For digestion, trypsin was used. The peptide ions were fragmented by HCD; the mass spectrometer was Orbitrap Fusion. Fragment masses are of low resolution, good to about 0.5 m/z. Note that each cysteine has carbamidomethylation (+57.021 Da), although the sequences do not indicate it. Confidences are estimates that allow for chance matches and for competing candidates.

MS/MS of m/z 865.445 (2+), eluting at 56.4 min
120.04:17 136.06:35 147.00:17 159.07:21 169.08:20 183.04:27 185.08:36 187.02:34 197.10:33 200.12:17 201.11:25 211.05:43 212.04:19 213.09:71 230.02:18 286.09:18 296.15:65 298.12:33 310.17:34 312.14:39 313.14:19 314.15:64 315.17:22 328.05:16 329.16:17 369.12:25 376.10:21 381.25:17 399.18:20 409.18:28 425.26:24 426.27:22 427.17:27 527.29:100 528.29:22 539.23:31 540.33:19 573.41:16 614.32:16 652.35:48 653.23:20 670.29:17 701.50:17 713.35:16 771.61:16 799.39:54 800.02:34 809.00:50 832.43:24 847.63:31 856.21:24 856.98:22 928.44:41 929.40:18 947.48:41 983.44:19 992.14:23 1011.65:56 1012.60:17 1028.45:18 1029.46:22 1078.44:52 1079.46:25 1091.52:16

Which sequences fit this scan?
IPVTQLMDMSSPPSVK (confidence 99%)

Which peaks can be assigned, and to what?
147.00	y1
183.04	a2
211.05	b2
310.17	b3
527.29	y5
528.29	y5 iso1
539.23	b5
614.32	y6
652.35	b6
653.23	b6 iso1
809.00	y15++
832.43	y8
947.48	y9
1029.46	b9
1078.44	y10
1079.46	y10 iso1

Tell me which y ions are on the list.
y1, y5, y6, y8, y9, y10 and y15.

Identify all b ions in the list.
b2, b3, b5, b6 and b9.